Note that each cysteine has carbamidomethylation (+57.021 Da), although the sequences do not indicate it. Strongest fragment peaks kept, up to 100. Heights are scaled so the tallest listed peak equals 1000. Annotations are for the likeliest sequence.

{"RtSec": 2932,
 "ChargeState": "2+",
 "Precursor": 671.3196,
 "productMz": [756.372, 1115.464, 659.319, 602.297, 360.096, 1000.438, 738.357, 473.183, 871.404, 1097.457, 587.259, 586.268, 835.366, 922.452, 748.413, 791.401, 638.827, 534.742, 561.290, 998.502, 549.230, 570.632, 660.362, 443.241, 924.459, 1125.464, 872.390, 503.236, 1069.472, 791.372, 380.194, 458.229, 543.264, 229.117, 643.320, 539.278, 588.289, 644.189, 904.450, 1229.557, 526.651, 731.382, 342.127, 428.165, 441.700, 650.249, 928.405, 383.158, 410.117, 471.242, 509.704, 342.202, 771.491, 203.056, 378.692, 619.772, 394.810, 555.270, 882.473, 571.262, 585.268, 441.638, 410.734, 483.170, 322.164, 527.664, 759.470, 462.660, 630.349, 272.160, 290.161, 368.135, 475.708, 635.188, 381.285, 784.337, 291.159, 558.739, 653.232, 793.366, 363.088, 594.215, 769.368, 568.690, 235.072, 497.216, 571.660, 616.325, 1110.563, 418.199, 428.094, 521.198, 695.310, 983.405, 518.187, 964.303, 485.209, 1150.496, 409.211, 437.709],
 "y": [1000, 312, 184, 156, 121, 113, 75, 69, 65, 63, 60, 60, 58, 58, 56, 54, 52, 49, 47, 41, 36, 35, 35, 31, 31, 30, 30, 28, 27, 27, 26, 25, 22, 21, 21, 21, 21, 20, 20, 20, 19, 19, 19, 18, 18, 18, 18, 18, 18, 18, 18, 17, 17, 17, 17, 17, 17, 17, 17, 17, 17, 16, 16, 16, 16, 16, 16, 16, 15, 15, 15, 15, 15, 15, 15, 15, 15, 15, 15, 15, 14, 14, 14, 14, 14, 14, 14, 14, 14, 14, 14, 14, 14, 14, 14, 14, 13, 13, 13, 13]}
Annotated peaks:
  602.297 y5+
  659.319 y6+ +G
  756.372 y7+ +P
  378.692 y7++
  871.404 y8+ +D
  1000.438 y9+ +E
  1115.464 y10+ +D
  342.202 b3+ +LLD
  471.242 b4+ +E
  586.268 b5+ +D
  585.268 y5-NH3+
  738.357 y7-H2O+
  983.405 y9-NH3+
  1097.457 y10-H2O+
  549.230 y10-H2O++
  229.117 int(LD)
  342.127 int(EDP)
  473.183 int(LDED)
Putative peptide: LLDEDPGPSWGR (high, 99%)
Mods: none | Elemental formula: C59H88N16O20 | Calculated monoisotopic mass: 1340.6361 Da | Matched intensity: 54% | Order not shown by the fragments: P8-R12

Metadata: Sample organism: Bos taurus. enzyme=trypsin. For these measurements the instrument was timsTOF.